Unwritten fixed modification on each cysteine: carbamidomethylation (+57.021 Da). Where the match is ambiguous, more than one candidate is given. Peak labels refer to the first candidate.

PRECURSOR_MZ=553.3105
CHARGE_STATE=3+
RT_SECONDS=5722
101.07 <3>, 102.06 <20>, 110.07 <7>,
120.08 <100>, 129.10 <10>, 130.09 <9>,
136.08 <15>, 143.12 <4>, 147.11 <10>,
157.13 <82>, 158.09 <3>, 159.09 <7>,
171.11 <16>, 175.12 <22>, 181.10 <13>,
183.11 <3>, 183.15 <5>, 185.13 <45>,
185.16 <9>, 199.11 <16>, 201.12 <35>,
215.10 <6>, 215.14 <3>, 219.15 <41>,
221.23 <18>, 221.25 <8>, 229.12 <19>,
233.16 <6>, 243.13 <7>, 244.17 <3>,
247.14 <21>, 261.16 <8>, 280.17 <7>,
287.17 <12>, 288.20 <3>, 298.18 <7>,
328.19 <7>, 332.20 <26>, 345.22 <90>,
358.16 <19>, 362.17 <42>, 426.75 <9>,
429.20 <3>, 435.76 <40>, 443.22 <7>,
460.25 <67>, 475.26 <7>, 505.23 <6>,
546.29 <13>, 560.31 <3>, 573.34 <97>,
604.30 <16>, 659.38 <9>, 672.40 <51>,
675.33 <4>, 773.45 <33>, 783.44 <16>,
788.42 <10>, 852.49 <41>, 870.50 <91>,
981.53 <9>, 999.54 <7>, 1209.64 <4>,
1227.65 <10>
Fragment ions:
imm. F: 120.08
y(5): 573.34
y(8): 870.50
y(3): 345.22
a(2): 157.13
y(4): 460.25
y(6): 672.40
b(2): 185.13
internal FVD: 362.17
y(8)-H2O: 852.49
internal FV-CO: 219.15
y(8) 2+: 435.76
internal TV: 201.12
y(7): 773.45
b(3): 332.20
y(1): 175.12
internal FV: 247.14
imm. E: 102.06
internal DL: 229.12
internal DLE: 358.16
internal GI: 171.11
internal PT: 199.11
internal PT-H2O: 181.10
b(5): 546.29
y(5) 2+: 287.17
b(7): 788.42
y(11): 1227.65
y(9)-H2O: 981.53
b(6): 659.38
y(8)-H2O 2+: 426.75
internal LF: 261.16
internal VDL: 328.19
internal LE: 243.13
internal PTV-H2O: 280.17
y(4)-NH3: 443.22
internal LFVD: 475.26
y(9): 999.54
internal PTV: 298.18
internal VD: 215.10
internal LF-CO: 233.16
y(11)-H2O: 1209.64
internal GI-CO: 143.12
internal LE-CO: 215.14
internal TV-H2O: 183.11
y(2): 288.20
y(1)-NH3: 158.09
Sequences that fit:
#1 ALFVDLEPTVIDGIR: very strong
Mods: none; Formula: C76H124N18O23; Calculated monoisotopic mass: 1656.9087 Da; Error: +0.6 ppm; Intensity explained: 89%; Bond coverage: 13 of 14; Protein's organism: Homo sapiens

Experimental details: This one is from Homo sapiens. The sample: material: kidney tissue; method: LC-MS/MS, Q Exactive HF. enzyme=trypsin. Peptides were fragmented with HCD.